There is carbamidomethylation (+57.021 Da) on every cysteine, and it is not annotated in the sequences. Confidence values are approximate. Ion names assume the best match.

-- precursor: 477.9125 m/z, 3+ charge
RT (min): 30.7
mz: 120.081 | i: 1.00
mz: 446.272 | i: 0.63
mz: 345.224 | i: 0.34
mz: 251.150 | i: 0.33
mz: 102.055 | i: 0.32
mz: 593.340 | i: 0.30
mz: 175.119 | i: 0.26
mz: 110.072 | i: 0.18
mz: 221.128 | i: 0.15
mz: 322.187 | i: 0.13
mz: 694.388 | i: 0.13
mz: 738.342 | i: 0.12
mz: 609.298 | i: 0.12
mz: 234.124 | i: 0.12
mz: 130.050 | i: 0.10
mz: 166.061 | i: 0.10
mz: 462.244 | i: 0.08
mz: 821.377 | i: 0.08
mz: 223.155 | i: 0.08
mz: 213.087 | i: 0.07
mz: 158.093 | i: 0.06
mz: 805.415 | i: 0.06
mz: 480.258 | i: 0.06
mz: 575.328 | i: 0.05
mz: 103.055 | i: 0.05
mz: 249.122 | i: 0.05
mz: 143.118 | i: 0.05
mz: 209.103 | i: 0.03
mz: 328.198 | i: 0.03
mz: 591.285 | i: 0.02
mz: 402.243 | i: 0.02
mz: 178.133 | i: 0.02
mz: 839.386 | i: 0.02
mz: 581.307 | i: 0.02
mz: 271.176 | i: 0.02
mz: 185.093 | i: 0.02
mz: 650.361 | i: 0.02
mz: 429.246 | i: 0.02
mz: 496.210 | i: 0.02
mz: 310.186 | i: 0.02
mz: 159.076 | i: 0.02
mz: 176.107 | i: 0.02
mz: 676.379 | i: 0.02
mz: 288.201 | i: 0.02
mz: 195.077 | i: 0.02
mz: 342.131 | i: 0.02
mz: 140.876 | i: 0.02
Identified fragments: 175.119: y(1)+, 288.201: y(2)+, 345.224: y(3)+, 446.272: y(4)+, 593.340: y(5)+, 694.388: y(6)+, 251.150: b(2)+, 322.187: b(3)+, 480.258: b(5)+, 609.298: b(6)+, 738.342: b(7)+, 839.386: b(8)+, 158.093: y(1)-NH3+, 271.176: y(2)-NH3+, 328.198: y(3)-NH3+, 429.246: y(4)-NH3+, 575.328: y(5)-H2O+, 676.379: y(6)-H2O+, 805.415: y(7)-H2O+, 462.244: b(5)-H2O+, 821.377: b(8)-H2O+, 223.155: a(2)+, 581.307: a(6)+, 159.076: int GT, 209.103: int HA, 221.128: int TF-CO, 249.122: int TF, 102.055: E immonium, 110.072: H immonium, 120.081: F immonium
Leading candidate: LHAGTEETFTGIR
Conf.: 0.99
Mods: none | Chemical formula: C62H98N18O21 | Calculated mass: 1430.7154 Da | Matched intensity: 87% | Bonds covered: 10 of 12 | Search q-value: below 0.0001

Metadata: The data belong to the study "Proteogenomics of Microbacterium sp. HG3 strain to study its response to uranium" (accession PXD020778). Organism of origin: Microbacterium sp. Experimental condition: strain: HG3. Proteins were subjected to digestion with trypsin. What were the spectra measured on? Q Exactive HF.